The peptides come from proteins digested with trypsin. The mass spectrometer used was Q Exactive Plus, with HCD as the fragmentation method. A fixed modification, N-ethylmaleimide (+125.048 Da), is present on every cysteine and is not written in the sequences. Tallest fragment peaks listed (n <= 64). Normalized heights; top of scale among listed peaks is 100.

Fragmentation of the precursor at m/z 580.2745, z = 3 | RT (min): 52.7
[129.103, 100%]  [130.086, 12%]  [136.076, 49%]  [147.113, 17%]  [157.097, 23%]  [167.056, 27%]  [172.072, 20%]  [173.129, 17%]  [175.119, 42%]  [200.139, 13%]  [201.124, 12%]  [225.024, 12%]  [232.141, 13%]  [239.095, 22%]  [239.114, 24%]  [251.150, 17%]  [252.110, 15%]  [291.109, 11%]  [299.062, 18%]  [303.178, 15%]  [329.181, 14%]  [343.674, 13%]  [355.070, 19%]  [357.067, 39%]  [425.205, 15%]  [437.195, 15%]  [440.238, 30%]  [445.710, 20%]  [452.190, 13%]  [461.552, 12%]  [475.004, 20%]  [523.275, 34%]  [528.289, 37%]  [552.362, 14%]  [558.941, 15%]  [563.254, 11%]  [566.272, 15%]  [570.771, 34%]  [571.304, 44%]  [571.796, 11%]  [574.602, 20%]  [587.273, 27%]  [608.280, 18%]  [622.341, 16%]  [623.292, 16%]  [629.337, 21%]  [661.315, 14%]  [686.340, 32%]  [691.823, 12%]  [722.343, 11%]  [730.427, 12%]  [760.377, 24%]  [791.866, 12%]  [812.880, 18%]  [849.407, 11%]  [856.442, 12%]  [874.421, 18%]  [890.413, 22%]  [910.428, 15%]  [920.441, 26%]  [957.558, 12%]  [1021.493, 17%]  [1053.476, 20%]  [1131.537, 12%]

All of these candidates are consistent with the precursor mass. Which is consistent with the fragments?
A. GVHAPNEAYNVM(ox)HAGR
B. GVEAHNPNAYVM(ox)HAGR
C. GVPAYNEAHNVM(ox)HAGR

Candidate B: GVEAHNPNAYVM(ox)HAGR. b and y ions with a match: 10 for A, 20 for B and 10 for C.

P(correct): 99%
Identified fragments: a2 129.103 | immonium Y 136.076 | b2 157.097 | y1 175.119 | y2 232.141 | internal-HN 252.110 | y3 303.178 | y6^2 343.674 | y7^2 425.205 | b9-NH3^2 437.195 | y4 440.238 | b9^2 445.710 | internal-EAHN 452.190 | y5-CH4SO 523.275 | precursor-CH4SO^3 558.941 | y10^2 566.272 | precursor-NH3^3 574.602 | y5 587.273 | b6 608.280 | y6-CH4SO 622.341 | y11^2 623.292 | y6 686.340 | y12^2 691.823 | y14^2 791.866 | y7 849.407 | y8-CH4SO 856.442 | b9 890.413 | y8 920.441 | b10 1053.476 | y10 1131.537